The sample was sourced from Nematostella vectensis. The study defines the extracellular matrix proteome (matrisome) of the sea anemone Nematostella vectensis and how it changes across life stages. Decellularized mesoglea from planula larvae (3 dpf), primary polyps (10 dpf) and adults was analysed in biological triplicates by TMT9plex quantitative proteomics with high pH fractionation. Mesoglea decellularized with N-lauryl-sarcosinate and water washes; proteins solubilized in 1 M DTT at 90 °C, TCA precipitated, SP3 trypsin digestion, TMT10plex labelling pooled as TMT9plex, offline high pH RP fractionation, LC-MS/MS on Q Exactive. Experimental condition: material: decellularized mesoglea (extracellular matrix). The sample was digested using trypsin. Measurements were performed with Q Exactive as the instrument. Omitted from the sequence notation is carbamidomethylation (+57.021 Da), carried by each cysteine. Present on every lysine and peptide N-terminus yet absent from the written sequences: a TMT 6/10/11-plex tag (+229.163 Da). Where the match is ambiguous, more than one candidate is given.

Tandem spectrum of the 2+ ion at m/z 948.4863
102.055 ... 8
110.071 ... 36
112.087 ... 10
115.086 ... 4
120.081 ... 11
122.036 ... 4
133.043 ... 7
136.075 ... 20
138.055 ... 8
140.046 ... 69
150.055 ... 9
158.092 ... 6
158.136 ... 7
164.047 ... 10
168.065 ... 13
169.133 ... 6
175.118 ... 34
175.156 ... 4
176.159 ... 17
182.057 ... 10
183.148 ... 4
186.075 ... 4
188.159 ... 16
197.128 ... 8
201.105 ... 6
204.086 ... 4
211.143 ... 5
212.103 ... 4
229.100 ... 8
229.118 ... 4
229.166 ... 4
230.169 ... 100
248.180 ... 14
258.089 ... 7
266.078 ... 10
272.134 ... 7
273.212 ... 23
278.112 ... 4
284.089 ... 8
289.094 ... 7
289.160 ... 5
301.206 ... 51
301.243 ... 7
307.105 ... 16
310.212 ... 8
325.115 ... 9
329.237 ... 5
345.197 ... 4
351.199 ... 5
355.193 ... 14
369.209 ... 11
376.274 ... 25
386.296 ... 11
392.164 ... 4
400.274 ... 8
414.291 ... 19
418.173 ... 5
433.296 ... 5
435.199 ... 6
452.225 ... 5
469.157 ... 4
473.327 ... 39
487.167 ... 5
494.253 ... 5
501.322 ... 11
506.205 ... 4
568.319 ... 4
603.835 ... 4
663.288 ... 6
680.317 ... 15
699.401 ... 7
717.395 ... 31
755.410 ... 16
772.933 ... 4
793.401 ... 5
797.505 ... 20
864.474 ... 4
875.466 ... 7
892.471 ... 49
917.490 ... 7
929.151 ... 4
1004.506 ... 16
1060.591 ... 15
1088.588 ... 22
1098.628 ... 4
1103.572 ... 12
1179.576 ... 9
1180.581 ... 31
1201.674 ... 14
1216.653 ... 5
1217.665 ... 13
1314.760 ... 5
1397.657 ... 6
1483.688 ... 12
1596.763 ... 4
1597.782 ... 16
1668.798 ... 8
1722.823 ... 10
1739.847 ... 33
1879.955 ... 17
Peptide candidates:
1) ALSTDASEVLPMYNR | 0.99
Modifications: only the fixed ones | Explained intensity: 41% | Backbone bonds with an ion: 11 of 14 | From protein: Protein-serine/threonine kinase (NEMVEDRAFT_v1g232588, A7S223) | Measured neutral mass: 1894.958 Da | Residues the ladder does not order: T4-D5, A6-S7, P11-M12
Labelled peaks:
230.169	whole tag
301.206	b1
892.471	y7
473.327	a3
175.118	y1
717.395	b5
273.212	a1
136.075	Y immonium
414.291	b2
1004.506	b8
680.317	y5
1103.572	b9
386.296	a2
501.322	b3
112.087	R-NH3 immonium
1179.576	y10
102.055	E immonium
310.212	internal VLP
875.466	b7
272.134	y2-NH3
663.288	y5-NH3
435.199	y3-NH3
158.092	y1-NH3
452.225	y3
1216.653	b10
289.160	y2
793.401	y6
392.164	internal PMY
506.205	internal PMYN